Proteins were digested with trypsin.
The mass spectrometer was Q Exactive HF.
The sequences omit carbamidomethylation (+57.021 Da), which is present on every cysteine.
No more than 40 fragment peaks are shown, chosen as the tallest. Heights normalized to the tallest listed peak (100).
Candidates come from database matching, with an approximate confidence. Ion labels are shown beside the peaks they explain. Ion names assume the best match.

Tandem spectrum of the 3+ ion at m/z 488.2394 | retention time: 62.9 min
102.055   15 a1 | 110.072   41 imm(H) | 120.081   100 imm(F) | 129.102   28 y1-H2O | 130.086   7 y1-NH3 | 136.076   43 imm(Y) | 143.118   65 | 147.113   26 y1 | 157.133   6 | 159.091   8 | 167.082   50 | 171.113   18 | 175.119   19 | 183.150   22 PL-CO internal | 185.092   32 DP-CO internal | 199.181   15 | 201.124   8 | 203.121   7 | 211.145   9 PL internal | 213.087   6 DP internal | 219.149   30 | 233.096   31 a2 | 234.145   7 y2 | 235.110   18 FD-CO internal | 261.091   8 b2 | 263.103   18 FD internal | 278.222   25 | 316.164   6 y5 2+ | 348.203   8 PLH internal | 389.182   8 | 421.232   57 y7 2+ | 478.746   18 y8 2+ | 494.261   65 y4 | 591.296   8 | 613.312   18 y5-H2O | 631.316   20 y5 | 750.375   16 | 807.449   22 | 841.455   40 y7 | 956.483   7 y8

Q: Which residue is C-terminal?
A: Lysine, written K.

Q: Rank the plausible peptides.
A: EMVFDPLHPYSK (99%)

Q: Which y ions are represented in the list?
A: y1, y2, y4, y5, y7 and y8.

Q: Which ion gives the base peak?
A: Assignment for m/z 120.081: imm(F), i.e. the immonium ion of phenylalanine.